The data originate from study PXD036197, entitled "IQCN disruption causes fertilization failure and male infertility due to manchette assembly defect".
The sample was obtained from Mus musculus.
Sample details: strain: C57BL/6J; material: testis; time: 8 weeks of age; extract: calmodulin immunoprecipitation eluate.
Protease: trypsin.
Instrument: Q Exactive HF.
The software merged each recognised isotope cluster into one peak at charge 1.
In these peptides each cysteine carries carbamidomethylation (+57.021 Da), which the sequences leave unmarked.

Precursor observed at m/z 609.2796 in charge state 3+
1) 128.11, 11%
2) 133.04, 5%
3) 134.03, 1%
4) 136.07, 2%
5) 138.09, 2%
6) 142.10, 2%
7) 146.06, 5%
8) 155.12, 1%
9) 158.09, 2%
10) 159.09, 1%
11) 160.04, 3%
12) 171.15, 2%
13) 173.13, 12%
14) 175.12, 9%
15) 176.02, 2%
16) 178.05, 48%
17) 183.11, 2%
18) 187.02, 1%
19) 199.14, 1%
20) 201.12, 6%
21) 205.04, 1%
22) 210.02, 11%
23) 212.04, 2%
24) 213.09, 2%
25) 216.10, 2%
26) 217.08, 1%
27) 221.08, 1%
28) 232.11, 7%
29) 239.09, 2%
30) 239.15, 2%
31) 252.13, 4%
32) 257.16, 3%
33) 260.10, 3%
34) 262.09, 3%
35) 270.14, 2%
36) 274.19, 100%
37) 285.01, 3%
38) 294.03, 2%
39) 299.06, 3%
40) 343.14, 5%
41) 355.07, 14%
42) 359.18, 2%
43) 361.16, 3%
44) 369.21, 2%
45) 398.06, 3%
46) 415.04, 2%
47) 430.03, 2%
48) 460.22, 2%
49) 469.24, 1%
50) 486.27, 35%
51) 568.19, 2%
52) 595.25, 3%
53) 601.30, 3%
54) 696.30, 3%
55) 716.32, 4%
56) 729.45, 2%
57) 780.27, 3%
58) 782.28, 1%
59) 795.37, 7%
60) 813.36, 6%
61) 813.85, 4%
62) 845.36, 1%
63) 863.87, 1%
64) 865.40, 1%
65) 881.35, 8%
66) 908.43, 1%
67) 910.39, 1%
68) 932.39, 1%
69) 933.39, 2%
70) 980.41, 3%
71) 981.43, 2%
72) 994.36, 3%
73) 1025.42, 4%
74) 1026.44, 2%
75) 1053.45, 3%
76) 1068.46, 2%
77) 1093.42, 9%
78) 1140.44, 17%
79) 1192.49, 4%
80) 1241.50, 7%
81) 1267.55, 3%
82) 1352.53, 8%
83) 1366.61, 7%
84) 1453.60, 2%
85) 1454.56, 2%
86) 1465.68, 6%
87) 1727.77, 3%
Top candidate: VTCVVVDVSEDDPDVR and a sodium ion in place of a proton (+21.982 Da), position not fixed by the fragments (strong)
Neutral mass: 1824.817 Da
Ions assigned: 133.04 (C(cam) immonium); 158.09 (y1-NH3+); 171.15 (VV-CO internal); 173.13 (a2+); 175.12 (y1+); 183.11 (b2-H2O+); 199.14 (VV internal); 201.12 (b2+); 213.09 (DP internal); 217.08 (SE internal); 232.11 (CV-CO internal); 257.16 (y2-NH3+); 260.10 (CV internal); 262.09 (TC internal); 274.19 (y2+); 343.14 (b3-H2O+); 359.18 (CVV internal); 361.16 (b3+); 460.22 (b4+); 469.24 (y4-NH3+); 486.27 (y4+); 601.30 (y5+); 716.32 (y6+); 795.37 (b7+); 813.36 (y14++); 845.36 (y7+); 863.87 (y15++); 932.39 (y8+); 1267.55 (y11+); 1366.61 (y12+); 1465.68 (y13+)